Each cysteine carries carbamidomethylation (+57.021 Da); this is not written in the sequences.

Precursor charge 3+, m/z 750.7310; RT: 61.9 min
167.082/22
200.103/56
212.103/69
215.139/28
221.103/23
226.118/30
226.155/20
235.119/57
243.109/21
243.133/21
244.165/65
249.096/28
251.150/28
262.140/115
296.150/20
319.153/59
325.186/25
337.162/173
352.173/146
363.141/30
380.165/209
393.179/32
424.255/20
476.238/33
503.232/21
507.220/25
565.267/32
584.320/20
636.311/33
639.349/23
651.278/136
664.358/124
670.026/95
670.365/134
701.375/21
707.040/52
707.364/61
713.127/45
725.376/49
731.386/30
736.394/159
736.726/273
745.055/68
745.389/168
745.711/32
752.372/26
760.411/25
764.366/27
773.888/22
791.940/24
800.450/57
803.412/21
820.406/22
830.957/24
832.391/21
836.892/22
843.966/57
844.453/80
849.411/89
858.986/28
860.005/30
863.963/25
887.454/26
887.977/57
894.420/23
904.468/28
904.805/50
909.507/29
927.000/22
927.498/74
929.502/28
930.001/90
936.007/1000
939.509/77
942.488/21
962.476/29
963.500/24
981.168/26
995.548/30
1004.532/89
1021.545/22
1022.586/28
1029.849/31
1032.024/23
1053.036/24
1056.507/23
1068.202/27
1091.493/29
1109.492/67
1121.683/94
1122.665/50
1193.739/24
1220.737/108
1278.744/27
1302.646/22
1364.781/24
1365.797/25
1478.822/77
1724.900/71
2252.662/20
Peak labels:
- y(2), 262.140
- y(3), 393.179
- y(4), 507.220
- y(6), 651.278
- y(8), 849.411
- y(17)^2, 936.007
- y(18)^2, 1004.532
- y(18)^3, 670.026
- b(2), 243.109
- b(3), 380.165
- b(7), 803.412
- b(8), 904.468
- b(12)^2, 701.375
- b(14)^2, 800.450
- b(17)^2, 929.502
- y(8)-NH3, 832.391
- y(17)-H2O^2, 927.000
- y(17)-NH3^2, 927.498
- b(3)-NH3, 363.141
- b(14)-NH3^2, 791.940
- b(16)-NH3^2, 863.963
- a(3), 352.173
- precursor-NH3^3, 745.055
- internal PNI, 325.186
- internal PNIV, 424.255
- y(18)^3+i, 670.365
- precursor-NH3^3+i, 745.389
Top candidate: (carb)-AQHPNIVTVREIVVGSNMDK
Probability correct: 0.90
Modifications: carbamylation on the N-terminus
Formula: C95H160N30O31S
Error: +5.6 ppm
Explained intensity: 45%
Bonds covered: 9 of 19
Residues the ladder does not order: A1-Q2, P4-V7, V9-I12, G15-S16, D19-K20

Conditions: The biological material was derived from Homo sapiens. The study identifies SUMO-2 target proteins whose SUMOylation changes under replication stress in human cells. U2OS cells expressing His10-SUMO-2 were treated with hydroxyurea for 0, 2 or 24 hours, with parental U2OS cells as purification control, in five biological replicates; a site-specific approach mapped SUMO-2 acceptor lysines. The sample: strain: U2OS; treatment: hydroxyurea; time: 24 h; extract: His10-SUMO-2 conjugate purification (denaturing). enzyme=trypsin. Fragmented using HCD.